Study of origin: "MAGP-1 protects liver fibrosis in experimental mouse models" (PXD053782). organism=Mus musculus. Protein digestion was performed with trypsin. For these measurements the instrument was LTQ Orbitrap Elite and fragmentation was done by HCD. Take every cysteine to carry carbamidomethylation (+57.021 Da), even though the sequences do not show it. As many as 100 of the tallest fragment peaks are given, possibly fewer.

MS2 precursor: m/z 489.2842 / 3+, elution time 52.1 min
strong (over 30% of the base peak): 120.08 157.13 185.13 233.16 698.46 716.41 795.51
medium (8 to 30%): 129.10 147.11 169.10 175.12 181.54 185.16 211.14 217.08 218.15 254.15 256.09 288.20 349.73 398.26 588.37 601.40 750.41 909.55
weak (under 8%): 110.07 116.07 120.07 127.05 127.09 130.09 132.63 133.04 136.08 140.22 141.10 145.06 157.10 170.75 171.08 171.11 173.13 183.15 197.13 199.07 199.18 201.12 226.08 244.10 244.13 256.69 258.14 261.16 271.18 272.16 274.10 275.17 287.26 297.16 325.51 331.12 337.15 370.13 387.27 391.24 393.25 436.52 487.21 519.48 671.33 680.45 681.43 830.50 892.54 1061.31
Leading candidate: ALVGSENPPLTVIR (confidence 99%)
Mods: none; Monoisotopic mass: 1464.8300 Da; Precursor error: +0.5 ppm; Intensity explained: 57%; From protein: Ras GTPase-activating-like protein IQGAP2 (Iqgap2, Q3UQ44); Observed mass: 1464.831 Da; Residues whose order the peaks leave open: A1-L2, V3-E6, L10-T11
Fragment annotation:
m/z 795.51: y(7)
m/z 698.46: y(6)
m/z 157.13: a(2)
m/z 185.13: b(2)
m/z 398.26: y(7)²⁺
m/z 175.12: y(1)
m/z 601.40: y(5)
m/z 909.55: y(8)
m/z 129.10: VG-CO internal
m/z 349.73: y(6)²⁺
m/z 288.20: y(2)
m/z 217.08: SE internal
m/z 211.14: PL internal
m/z 256.09: GSE-H2O internal
m/z 331.12: SEN internal
m/z 201.12: TV internal
m/z 199.07: SE-H2O internal
m/z 387.27: y(3)
m/z 226.08: EN-H2O internal
m/z 274.10: GSE internal
m/z 157.10: VG internal
m/z 681.43: y(6)-NH3
m/z 183.15: PL-CO internal
m/z 173.13: TV-CO internal
m/z 671.33: b(7)
m/z 680.45: y(6)-H2O
m/z 244.10: EN internal
m/z 271.18: y(2)-NH3
m/z 244.13: VGS internal
m/z 145.06: GS internal
m/z 127.05: GS-H2O internal